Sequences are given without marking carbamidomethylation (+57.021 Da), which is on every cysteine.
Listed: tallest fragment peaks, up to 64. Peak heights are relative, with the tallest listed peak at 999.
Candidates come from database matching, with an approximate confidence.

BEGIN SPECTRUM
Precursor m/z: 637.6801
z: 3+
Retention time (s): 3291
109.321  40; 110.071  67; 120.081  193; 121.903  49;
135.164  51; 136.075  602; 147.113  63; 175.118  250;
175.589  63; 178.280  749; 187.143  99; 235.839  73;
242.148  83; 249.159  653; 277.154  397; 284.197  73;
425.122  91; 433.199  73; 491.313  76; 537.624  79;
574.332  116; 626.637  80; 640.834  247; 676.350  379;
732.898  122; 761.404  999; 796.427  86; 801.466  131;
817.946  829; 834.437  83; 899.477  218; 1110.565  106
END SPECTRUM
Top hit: LYIGLAGLATDVQTVAQR with a sodium ion in place of a proton (+21.982 Da) (unlocalised)
Assignment confidence: 0.90
Observed mass: 1910.018 Da
Peak assignments: 136.075 immonium Y, 175.118 y1, 242.148 internal GLA, 249.159 a2, 277.154 b2, 284.197 internal IGL, 574.332 y5, 640.834 y12²⁺, 676.350 y13²⁺, 732.898 y14²⁺, 761.404 y15²⁺, 801.466 y7, 817.946 y16²⁺, 899.477 y17²⁺

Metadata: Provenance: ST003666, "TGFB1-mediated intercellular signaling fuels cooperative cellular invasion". Species of origin: Homo sapiens. Recorded for this sample: material: conditioned medium; strain: leader subpopulation. Digestion of the proteins employed trypsin. Mass spectrometer Thermo Orbitrap Fusion Lumos Tribrid, fragmentation HCD.